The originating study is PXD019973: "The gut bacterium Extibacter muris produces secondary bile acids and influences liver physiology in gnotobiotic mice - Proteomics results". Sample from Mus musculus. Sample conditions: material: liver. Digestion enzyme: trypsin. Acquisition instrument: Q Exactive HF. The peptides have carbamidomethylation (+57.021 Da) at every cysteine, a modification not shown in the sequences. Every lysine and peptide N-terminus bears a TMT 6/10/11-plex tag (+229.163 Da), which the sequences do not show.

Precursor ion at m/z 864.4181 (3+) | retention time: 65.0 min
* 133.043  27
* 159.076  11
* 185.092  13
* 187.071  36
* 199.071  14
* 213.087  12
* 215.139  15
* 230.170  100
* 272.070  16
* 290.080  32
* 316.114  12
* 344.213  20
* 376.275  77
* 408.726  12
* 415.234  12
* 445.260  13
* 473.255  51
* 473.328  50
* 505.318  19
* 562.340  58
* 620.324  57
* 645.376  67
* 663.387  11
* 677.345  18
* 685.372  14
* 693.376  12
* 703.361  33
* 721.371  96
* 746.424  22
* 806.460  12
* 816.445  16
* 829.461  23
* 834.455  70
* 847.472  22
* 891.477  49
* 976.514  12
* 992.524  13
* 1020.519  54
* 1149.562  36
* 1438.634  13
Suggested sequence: NEFTLGEECELETM[Oxidation]TGEK (0.90)
Modified residues: oxidation on M14
Bond coverage: 13 of 17
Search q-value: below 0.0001
Observed mass: 2590.232 Da
Residues the ladder does not order: C9-E10, L11-M14
Ions assigned: 133.043 Imm-C(cam) | 159.076 int(TG) | 187.071 int(GE) | 215.139 int(TL) | 230.170 whole tag | 272.070 int(EC-H2O) | 290.080 int(EC) | 316.114 int(GEE) | 344.213 b(1) | 376.275 y(1) | 445.260 a(2) | 473.255 b(2) | 505.318 y(2) | 562.340 y(3) | 620.324 b(3) | 645.376 y(4)-H2O | 663.387 y(4) | 693.376 a(4) | 703.361 b(4)-H2O | 721.371 b(4) | 746.424 y(5)-CH4SO | 806.460 a(5) | 816.445 b(5)-H2O | 834.455 b(5) | 847.472 y(6)-CH4SO | 891.477 b(6) | 976.514 y(7)-CH4SO | 992.524 a(7) | 1020.519 b(7) | 1149.562 b(8) | 1438.634 b(10)